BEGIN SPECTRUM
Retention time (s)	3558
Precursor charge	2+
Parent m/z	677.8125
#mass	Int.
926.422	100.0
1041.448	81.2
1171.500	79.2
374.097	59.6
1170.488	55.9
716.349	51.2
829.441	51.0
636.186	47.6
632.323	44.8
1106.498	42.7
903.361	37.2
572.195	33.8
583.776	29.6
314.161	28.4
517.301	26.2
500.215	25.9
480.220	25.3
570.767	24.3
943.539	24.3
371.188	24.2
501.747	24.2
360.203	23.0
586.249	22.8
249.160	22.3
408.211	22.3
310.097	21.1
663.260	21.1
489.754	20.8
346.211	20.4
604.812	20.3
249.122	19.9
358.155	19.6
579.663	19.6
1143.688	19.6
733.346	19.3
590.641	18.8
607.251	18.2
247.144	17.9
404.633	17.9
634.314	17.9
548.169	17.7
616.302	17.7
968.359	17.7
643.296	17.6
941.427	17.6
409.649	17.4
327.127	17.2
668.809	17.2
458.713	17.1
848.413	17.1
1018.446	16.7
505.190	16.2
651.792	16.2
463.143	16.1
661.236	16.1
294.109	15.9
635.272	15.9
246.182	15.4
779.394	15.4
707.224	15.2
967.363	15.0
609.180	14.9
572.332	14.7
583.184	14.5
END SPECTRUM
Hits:
1. ALEDM[Oxidation]FDALEGK - 99%
Precursor error: -1.3 ppm; Protein: Carnitine O-palmitoyltransferase 2, mitochondrial (CPT2, Q2KJB7); Taxon: Bos taurus; Stretches of unproven order: A1-L2, A8-K12
Explained peaks: 926.422 y8; 1041.448 y9; 1171.500 y10 13C; 1170.488 y10; 632.323 y6; 1106.498 y10-CH4SO; 517.301 y5; 371.188 internal ALEG; 668.809 parent-H2O++; 505.190 internal LEDM[Oxidation]; 779.394 y7

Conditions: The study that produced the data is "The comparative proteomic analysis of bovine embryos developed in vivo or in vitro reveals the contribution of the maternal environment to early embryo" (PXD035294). Biological source: Bos taurus. Recorded for this sample: material: pool of 4 embryos; time: 4-6 cell stage. Protein cleavage by trypsin. Instrument for these spectra: timsTOF.